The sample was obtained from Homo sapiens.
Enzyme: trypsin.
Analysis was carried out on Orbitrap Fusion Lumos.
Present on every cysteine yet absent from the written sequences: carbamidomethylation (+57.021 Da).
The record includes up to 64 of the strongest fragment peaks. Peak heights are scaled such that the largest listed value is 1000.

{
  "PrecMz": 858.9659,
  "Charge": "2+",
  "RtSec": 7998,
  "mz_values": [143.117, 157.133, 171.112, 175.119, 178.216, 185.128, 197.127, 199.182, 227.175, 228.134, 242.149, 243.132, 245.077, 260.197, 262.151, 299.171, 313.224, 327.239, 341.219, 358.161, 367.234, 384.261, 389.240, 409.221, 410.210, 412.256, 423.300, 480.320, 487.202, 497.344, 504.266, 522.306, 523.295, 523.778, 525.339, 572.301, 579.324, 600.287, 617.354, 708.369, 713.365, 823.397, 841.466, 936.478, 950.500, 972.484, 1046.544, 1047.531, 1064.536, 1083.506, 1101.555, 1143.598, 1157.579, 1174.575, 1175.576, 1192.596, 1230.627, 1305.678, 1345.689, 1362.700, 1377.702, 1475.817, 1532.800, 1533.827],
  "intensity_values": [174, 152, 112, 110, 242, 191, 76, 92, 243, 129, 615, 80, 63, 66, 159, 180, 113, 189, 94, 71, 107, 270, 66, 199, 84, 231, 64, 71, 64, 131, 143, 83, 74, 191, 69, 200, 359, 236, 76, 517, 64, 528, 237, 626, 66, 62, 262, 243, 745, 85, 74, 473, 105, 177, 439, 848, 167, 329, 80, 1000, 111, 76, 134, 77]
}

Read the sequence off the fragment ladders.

Precursor: m/z 858.9659; charge: 2+; neutral mass: 1715.917 Da.

We read the y series from the C-terminus, starting from water plus a proton (19.018):
y1 175.119: +156.101 = R
y2 262.151: +87.032 = S
y3 409.221: +147.070 = F
y4 522.306: +113.085 = L/I
y5 579.324: +57.018 = G
y6 708.369: +129.045 = E
y7 823.397: +115.028 = D
y8 936.478: +113.081 = L/I
y9 1064.536: +128.058 = Q
y10 1192.596: +128.060 = Q
y11 1305.678: +113.082 = L/I
y12 1362.700: +57.022 = G
y14 1532.800: +170.100 = perhaps A + V, or G + L/I (order unknown)
Delta mass, final y ion to intact peptide (MH+): 184.12 = perhaps A + L/I (order unknown)

Reading the b ions from the N-terminus, with a proton (1.007) as the start:
b2 185.128: +184.121 = perhaps A + L/I (order unknown)
b3 242.149: +57.021 = G
b5 412.256: +170.107 = perhaps A + V, or G + L/I (order unknown)
b6 525.339: +113.083 = L/I

Across the two ladders, b 242.149 to the complement of y 1362.700: 113.08 = L/I

The steps fix <gap 184.121>GLGLQQLDEGLFSR, where a mass stands for residues that they leave open. Each L may be isoleucine.

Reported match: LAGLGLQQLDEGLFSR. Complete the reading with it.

LA accounts for the 184.121 gap (calc. 184.121).
Calculated mass 1715.921 Da; observed 1715.917 Da.

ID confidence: 99%
Assigned peaks:
1362.700	y12
1192.596	y10
1064.536	y9
936.478	y8
242.149	b3
823.397	y7
708.369	y6
1175.576	y10-NH3
579.324	y5
1305.678	y11
384.261	a5
412.256	b5
409.221	y3
185.128	b2
299.171	internal GLQ
1174.575	y10-H2O
143.117	internal GL-CO
262.151	y2
157.133	a2
1532.800	y14
497.344	a6
228.134	internal GLG
171.112	internal GL
175.119	y1
341.219	internal GLGL
522.306	y4
358.161	internal LDE
525.339	b6
245.077	internal DE